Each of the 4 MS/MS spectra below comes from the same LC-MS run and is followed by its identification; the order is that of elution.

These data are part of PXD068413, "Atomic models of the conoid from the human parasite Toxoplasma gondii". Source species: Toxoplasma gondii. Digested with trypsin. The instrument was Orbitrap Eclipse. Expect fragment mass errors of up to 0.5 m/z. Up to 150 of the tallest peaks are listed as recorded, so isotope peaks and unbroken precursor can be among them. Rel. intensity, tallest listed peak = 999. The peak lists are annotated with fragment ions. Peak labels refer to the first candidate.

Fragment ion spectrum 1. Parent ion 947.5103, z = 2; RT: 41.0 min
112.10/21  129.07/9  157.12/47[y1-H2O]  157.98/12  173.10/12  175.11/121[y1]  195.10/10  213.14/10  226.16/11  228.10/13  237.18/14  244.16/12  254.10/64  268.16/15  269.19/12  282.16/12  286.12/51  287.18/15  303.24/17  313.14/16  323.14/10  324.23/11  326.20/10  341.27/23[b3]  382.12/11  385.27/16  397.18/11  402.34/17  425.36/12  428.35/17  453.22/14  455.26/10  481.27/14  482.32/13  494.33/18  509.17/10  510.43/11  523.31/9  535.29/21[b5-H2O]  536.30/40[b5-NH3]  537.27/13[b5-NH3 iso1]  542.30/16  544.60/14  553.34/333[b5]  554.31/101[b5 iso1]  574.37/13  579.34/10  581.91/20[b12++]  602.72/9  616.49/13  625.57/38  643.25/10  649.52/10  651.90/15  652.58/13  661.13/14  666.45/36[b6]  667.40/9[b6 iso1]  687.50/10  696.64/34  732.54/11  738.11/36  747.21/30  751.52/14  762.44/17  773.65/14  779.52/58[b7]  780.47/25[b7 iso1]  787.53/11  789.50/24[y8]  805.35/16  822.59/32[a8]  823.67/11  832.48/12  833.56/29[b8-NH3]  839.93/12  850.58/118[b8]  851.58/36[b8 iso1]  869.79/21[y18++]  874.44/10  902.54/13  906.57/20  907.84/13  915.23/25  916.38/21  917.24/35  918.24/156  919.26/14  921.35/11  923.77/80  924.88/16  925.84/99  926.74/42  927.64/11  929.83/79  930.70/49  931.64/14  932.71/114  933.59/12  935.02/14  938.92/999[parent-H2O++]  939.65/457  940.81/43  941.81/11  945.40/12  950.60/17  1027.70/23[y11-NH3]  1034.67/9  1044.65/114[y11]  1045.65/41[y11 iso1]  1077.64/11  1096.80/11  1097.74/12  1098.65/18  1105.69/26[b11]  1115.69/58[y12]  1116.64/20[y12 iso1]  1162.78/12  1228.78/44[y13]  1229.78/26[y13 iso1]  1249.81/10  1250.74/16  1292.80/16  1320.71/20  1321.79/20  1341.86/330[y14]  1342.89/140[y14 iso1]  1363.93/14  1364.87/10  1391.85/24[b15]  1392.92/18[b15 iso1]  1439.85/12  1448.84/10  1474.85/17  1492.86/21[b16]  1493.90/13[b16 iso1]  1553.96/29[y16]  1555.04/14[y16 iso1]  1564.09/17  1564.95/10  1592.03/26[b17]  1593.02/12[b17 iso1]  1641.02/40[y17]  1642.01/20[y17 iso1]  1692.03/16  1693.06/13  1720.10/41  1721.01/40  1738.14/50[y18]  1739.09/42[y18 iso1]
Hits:
1. RPSPDLLAPSAGSAATVQR	very strong, 99%

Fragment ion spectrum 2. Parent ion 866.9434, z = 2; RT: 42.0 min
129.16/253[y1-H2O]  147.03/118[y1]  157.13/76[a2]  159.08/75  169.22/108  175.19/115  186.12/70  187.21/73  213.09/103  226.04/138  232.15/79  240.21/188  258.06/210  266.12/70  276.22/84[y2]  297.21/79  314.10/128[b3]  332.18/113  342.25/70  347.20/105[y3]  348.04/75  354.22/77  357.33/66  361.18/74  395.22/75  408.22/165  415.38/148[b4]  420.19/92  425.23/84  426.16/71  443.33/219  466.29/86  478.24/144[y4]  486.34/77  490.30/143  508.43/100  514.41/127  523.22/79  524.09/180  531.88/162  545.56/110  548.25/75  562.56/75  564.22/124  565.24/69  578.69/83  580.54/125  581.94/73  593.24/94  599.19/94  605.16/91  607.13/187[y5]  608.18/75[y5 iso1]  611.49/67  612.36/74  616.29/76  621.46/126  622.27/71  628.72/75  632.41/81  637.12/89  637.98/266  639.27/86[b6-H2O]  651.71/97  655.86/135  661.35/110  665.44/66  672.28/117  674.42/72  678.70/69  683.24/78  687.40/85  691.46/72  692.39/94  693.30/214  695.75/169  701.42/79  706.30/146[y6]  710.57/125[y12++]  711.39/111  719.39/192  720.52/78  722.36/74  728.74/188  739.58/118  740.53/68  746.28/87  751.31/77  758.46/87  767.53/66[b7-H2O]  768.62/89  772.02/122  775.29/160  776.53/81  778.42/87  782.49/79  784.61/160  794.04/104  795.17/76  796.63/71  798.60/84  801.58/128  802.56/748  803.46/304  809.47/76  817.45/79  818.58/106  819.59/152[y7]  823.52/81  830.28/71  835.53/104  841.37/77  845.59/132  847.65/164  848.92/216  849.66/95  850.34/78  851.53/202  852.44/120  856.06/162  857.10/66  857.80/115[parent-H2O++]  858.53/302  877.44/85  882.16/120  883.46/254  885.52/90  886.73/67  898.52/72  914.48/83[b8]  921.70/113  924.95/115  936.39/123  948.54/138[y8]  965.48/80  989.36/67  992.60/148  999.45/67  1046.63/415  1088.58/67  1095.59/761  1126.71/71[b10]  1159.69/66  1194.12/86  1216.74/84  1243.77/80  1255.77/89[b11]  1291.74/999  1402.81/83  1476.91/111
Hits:
1. ALETQNKELVEMAEK	very strong, 99%

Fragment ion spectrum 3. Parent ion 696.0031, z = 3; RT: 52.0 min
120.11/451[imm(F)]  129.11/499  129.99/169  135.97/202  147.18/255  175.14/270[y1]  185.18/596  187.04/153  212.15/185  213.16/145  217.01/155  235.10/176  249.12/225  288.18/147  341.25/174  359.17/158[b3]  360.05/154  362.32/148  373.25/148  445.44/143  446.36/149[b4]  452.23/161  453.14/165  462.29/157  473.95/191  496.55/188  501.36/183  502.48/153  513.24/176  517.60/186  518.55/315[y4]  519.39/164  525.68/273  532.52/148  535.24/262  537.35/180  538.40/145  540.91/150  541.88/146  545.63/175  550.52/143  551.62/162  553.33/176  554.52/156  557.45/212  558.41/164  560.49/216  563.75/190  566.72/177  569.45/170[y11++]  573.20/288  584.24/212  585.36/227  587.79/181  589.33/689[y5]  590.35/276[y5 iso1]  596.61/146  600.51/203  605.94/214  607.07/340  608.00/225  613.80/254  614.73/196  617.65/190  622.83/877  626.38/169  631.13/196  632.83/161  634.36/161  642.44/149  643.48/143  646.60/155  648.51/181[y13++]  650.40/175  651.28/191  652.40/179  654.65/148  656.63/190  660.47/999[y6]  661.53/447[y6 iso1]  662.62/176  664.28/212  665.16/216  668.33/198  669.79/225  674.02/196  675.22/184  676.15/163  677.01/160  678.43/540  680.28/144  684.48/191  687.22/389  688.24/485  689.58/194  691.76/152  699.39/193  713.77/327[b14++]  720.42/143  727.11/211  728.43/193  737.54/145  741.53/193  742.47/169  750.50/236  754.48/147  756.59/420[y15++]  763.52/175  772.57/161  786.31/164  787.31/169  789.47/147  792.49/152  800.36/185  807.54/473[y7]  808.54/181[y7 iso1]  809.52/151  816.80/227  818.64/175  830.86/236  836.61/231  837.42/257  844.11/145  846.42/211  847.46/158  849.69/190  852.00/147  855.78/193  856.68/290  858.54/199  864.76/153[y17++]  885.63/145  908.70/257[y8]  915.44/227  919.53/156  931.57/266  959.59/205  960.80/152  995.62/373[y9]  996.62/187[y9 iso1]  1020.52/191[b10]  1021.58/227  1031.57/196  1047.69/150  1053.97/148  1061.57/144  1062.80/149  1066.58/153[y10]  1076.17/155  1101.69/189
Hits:
1. TKESESEGTAASTFAATLER	very strong, 99%

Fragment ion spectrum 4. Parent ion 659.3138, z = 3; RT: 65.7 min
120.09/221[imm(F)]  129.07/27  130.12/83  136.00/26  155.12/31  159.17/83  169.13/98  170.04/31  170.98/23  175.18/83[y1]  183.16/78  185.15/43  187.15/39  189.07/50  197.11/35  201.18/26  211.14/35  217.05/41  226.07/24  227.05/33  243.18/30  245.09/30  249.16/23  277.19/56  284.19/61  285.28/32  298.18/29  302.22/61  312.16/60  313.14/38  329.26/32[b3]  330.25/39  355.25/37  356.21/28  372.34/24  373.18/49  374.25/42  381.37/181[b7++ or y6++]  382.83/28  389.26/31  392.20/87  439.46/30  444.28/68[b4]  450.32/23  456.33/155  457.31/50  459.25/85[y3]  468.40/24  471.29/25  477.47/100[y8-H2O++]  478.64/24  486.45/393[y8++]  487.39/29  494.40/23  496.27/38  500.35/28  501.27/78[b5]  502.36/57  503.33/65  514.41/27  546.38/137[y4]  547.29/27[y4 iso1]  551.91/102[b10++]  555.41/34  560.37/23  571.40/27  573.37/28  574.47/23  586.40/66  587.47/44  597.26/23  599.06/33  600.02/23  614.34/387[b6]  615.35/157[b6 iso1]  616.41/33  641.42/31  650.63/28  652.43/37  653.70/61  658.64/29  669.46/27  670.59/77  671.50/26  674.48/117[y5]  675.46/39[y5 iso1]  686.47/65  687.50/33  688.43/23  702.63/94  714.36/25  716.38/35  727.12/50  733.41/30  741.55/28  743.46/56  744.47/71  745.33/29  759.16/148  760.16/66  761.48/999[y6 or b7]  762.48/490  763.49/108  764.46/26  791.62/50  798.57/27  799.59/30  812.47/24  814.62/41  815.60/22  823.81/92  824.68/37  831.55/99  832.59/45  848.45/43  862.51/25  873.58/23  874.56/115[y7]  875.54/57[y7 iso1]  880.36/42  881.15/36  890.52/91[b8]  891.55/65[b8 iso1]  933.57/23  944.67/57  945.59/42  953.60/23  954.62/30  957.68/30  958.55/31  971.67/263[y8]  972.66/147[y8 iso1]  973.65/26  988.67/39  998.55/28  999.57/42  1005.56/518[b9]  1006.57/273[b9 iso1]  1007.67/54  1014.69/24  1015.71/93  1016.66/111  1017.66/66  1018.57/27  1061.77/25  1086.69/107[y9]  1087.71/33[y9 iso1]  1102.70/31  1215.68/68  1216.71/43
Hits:
1. RGDDGLFEDPLSQSFHR	very strong, 99%